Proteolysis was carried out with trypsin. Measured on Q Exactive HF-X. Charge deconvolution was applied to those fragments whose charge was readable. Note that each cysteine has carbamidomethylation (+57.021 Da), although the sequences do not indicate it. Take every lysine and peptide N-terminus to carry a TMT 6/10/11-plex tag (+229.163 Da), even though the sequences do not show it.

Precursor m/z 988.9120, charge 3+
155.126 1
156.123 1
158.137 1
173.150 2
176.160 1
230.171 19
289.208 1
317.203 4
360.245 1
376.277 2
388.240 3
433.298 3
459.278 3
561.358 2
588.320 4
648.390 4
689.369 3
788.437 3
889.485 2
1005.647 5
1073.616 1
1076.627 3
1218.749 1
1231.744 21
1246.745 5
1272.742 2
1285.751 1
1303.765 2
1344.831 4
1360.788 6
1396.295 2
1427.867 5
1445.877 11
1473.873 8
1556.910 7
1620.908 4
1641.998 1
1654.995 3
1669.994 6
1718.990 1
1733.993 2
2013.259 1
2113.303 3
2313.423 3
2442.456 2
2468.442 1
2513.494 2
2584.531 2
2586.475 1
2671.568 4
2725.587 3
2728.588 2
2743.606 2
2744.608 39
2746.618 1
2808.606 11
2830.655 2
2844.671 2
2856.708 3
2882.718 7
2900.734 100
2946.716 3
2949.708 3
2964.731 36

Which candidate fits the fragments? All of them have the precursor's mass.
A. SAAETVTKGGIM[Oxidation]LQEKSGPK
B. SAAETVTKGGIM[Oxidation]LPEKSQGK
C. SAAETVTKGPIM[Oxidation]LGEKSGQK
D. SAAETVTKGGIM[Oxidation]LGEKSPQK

Option B, SAAETVTKGGIM[Oxidation]LPEKSQGK.

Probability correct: 0.99
Ion assignments:
ion	m/z
tag ion	230.171
a1+	289.208
b1+	317.203
a2+	360.245
y1+	376.277
b2+	388.240
y2+	433.298
b3+	459.278
y3+	561.358
b4+	588.320
y4+	648.390
b5+	689.369
b6+	788.437
b7+	889.485
y5+	1005.647
a8+	1218.749
y7+	1231.744
b8+	1246.745
b9-H2O+	1285.751
b9+	1303.765
y8+	1344.831
b10+	1360.788
y9-CH4SO+	1427.867
a11+	1445.877
b11+	1473.873
b12-CH4SO+	1556.910
b12+	1620.908
y12-CH4SO+	1654.995
b13-CH4SO+	1669.994
y12+	1718.990
b13+	1733.993
y14-CH4SO+	2113.303
y16-CH4SO+	2313.423
y17-CH4SO+	2442.456
b18-CH4SO+	2468.442
y18-CH4SO+	2513.494
y19-CH4SO+	2584.531
parent+	2964.731